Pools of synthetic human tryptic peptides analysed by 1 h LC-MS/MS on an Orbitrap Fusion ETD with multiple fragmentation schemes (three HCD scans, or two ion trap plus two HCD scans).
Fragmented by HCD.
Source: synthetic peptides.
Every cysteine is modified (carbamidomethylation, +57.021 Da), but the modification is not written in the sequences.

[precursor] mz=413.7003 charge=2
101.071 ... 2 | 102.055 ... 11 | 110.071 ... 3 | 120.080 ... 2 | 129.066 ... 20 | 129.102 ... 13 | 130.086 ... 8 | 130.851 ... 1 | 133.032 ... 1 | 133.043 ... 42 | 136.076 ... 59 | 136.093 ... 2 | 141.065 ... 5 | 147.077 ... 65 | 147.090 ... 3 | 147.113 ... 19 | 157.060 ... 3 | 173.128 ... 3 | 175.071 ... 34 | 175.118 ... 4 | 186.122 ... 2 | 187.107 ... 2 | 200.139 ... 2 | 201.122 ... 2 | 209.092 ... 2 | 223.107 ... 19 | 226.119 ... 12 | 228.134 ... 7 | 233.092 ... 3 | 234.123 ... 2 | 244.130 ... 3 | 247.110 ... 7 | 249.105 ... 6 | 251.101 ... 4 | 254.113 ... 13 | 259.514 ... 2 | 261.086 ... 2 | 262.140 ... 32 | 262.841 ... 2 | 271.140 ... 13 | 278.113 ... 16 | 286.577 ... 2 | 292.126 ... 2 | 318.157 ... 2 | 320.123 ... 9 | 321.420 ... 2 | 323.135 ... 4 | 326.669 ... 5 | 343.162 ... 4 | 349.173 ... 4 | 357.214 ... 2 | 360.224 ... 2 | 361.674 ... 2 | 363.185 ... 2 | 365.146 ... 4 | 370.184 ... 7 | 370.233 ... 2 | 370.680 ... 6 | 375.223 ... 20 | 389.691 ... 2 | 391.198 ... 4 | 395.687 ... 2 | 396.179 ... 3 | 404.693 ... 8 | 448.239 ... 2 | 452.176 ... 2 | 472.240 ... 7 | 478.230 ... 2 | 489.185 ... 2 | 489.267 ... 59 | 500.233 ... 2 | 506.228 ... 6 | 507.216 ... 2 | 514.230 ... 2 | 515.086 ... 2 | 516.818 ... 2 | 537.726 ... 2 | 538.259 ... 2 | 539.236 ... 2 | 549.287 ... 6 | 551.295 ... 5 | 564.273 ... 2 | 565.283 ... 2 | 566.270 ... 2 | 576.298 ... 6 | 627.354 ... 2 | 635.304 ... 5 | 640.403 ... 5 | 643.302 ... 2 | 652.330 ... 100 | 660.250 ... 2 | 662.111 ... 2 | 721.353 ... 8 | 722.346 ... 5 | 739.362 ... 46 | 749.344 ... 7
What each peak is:
mz,ion
147.113,y1 +K
262.140,y2 +D
375.223,y3 +L
489.267,y4 +N
652.330,y5 +Y
326.669,y5^2
739.362,y6 +S
370.184,y6^2
175.071,b2 +SS
452.176,b4 +YN
129.102,y1-H2O
130.086,y1-NH3
244.130,y2-H2O
357.214,y3-H2O
472.240,y4-NH3
635.304,y5-NH3
318.157,y5-NH3^2
721.353,y6-H2O
361.674,y6-NH3^2
157.060,b2-H2O
320.123,b3-H2O
147.077,a2
404.693,precursor-H2O^2
200.139,internal-NL-CO
223.107,internal-SY-CO
228.134,internal-NL
233.092,internal-SY-H2O
251.101,internal-SY
278.113,internal-YN
343.162,internal-NLD
365.146,internal-SYN
391.198,internal-YNL
478.230,internal-SYNL
506.228,internal-YNLD
136.076,imm Y
Proposed sequence: SSYNLDK, probability 0.99
Mods: none | Molecular formula: C35H55N9O14 | Precursor mass error: -1.0 ppm | Explained intensity: 69% | Measured neutral mass: 825.386 Da | Order not shown by the fragments: none